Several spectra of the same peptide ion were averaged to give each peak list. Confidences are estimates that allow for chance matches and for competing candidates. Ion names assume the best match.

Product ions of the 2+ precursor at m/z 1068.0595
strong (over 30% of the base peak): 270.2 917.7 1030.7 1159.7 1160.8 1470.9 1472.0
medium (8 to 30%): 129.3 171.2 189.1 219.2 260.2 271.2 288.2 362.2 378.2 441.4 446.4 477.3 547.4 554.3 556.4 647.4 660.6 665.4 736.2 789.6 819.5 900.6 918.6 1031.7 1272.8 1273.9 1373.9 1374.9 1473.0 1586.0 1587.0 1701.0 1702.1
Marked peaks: 270.2: b3-H2O | 1470.9: y13 | 1472.0: y13 isotope | 1159.7: y10 | 1030.7: y9 | 1160.8: y10 isotope | 917.7: y8 | 288.2: b3 | 547.4: y5 | 736.2: y13++ | 171.2: b2-H2O | 446.4: y4 | 189.1: b2 | 1031.7: y9 isotope | 260.2: a3 or y2 | 789.6: y7 | 1586.0: y14 | 1272.8: y11 | 660.6: y6 | 1587.0: y14 isotope | 900.6: y8-NH3 | 1701.0: y15 | 918.6: y8 isotope | 1273.9: y11 isotope | 1702.1: y15 isotope | 1374.9: y12 isotope | 1373.9: y12 | 665.4: b6 | 647.4: b6-H2O
Interpretation: TSVFDDPTLEIQELTSVIK [very strong, 99%]
Mods: none
Theoretical neutral mass: 2134.1045 Da
Explained intensity: 83%
Bond coverage: 14 of 18

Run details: Species: Zea mays. Peptides were fragmented with HCD. Fragment masses are of low resolution, good to about 0.5 m/z.